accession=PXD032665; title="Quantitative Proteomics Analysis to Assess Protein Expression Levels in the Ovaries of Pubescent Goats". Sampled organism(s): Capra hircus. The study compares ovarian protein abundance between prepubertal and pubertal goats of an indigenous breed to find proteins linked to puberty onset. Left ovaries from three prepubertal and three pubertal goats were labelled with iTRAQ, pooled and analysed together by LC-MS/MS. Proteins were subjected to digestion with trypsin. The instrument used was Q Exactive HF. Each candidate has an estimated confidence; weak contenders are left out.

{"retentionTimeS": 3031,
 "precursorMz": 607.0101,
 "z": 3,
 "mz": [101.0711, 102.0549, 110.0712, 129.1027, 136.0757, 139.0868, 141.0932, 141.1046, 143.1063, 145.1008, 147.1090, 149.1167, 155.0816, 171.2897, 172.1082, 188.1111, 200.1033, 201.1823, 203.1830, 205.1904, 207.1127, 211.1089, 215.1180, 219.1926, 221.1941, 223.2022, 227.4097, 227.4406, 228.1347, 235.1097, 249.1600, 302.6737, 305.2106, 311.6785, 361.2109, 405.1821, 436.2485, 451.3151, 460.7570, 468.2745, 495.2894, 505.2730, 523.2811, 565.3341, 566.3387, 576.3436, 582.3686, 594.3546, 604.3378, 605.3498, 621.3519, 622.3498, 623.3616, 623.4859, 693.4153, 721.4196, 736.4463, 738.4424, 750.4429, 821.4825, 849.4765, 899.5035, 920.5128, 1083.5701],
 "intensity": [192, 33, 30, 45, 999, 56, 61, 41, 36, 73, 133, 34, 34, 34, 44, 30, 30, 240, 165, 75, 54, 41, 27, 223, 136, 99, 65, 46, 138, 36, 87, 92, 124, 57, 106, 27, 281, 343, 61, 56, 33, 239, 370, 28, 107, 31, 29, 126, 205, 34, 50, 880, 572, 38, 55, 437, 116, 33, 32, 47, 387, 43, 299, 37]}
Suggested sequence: (itraq8)-MSVVQAYIGDK(itraq8), very strong
Theoretical neutral mass: 1818.0171 Da; Matched intensity: 70%; Cleavages seen: 10 of 10; Protein match: Calcium-transporting ATPase (ATP2B4, A0A452FKM9); Observed mass: 1818.008 Da
Ions assigned:
451.3151	y_1
566.3387	y_2
623.3616	y_3
736.4463	y_4
899.5035	y_5
436.2485	b_1
523.2811	b_2
622.3498	b_3
721.4196	b_4
849.4765	b_5
920.5128	b_6
1083.5701	b_7
605.3498	y_3-H2O
505.2730	b_2-H2O
604.3378	b_3-H2O
495.2894	a_2
594.3546	a_3
821.4825	a_5
172.1082	int QA-CO
200.1033	int QA
228.1347	int VQ
101.0711	Imm-Q
136.0757	Imm-Y
305.2106	intact tag